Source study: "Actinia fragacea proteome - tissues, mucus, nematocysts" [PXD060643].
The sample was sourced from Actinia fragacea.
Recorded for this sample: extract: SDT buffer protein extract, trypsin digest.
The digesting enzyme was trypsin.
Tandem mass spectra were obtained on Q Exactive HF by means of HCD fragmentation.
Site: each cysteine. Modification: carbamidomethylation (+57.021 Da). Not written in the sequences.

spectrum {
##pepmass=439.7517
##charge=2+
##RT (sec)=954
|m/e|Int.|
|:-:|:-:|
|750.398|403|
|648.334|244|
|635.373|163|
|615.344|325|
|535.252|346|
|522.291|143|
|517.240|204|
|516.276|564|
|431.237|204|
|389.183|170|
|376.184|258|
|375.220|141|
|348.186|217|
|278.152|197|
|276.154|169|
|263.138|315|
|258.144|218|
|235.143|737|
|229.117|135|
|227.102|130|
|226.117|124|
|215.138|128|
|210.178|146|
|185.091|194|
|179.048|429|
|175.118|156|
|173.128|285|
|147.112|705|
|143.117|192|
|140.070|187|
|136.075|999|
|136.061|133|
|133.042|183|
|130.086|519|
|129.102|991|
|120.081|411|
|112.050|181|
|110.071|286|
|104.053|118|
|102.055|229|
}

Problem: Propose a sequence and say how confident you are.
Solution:
* KDIFDLK, confident, 99%

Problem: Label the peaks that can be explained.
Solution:
ion	m/z
F immonium	120.081
y1-H2O	129.102
y1-NH3	130.086
y1	147.112
b2-H2O	226.117
b2-NH3	227.102
y3	375.220
internal-DIF	376.184
prec-NH3++	431.237
y4	522.291
y5	635.373
y6	750.398

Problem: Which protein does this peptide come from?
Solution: Uncharacterized protein LOC116307818 (LOC116307818, A0A6P8JB94, Actinia tenebrosa), residues 2 to 8.

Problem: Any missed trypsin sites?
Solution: After K1; 1 in total.